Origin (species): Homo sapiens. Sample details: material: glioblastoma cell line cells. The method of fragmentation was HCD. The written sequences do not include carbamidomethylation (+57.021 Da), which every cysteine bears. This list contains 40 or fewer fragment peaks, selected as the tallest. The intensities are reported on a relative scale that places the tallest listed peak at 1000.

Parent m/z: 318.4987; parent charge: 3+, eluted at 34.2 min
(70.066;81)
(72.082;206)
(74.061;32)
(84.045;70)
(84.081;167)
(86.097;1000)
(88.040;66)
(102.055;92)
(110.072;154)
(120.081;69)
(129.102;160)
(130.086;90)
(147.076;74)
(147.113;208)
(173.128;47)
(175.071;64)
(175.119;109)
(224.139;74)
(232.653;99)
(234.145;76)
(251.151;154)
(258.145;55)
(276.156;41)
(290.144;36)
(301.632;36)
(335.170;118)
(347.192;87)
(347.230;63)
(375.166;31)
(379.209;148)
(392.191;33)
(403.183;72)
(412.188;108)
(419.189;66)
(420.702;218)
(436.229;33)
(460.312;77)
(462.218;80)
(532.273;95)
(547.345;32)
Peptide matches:
  LGNHLEDR: 0.99
Modifications: none | Molecular formula: C39H64N14O14 | Precursor error: +1.7 ppm | Share of listed intensity explained: 51% | Source protein: CREB-binding protein (CREBBP, Q92793) | Residues: 1334-1341 | Organism: Homo sapiens
Marked peaks: 84.045 (immonium E-H2O), 86.097 (immonium L/I), 88.040 (immonium D), 102.055 (immonium E), 110.072 (immonium H), 175.119 (y(1)), 251.151 (internal-HL), 290.144 (y(2)), 335.170 (y(5)++), 392.191 (y(6)++), 412.188 (y(7)-NH3++), 419.189 (y(3)), 420.702 (y(7)++), 532.273 (y(4))